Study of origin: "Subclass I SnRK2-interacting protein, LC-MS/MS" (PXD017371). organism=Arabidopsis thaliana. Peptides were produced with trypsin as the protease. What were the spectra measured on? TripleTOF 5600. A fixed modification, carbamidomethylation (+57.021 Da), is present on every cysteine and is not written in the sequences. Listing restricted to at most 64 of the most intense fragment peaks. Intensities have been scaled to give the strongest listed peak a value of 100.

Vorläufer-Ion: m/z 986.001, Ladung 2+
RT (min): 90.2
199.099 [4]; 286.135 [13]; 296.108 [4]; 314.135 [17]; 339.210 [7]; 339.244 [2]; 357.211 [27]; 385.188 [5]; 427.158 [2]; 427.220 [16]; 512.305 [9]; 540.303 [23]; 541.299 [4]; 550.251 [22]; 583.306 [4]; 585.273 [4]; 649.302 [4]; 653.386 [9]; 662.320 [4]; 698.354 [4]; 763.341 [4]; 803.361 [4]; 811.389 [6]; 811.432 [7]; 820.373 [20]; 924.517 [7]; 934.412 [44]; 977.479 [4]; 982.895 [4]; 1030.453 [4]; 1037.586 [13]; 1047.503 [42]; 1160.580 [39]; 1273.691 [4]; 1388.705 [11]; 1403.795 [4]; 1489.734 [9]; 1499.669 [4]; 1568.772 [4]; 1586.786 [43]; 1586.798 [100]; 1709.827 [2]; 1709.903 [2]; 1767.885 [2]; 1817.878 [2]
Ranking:
* IDGVPTDILINGNVCQSR [99%]
PTMs: only the fixed ones
Chemical formula: C82H139N25O29S
Theoretical neutral mass: 1969.9891 Da
Intensity explained: 75%
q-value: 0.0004
Observed mass: 1969.987 Da
Order not shown by the fragments: I1-G3, C15-Q16, S17-R18
Labelled peaks: 286.135 [b3], 314.135 [int. PTD], 427.220 [int. PTDI], 540.303 [int. PTDIL], 550.251 [y4], 583.306 [b6], 649.302 [y5], 653.386 [int. PTDILI], 763.341 [y6], 803.361 [y7-NH3], 811.432 [b8], 820.373 [y7], 924.517 [b9], 934.412 [y8], 977.479 [precursor-NH3^2+], 1030.453 [y9-NH3], 1037.586 [b10], 1047.503 [y9], 1160.580 [y10], 1273.691 [y11], 1388.705 [y12], 1489.734 [y13], 1568.772 [y14-H2O], 1586.798 [y14], 1709.827 [b16]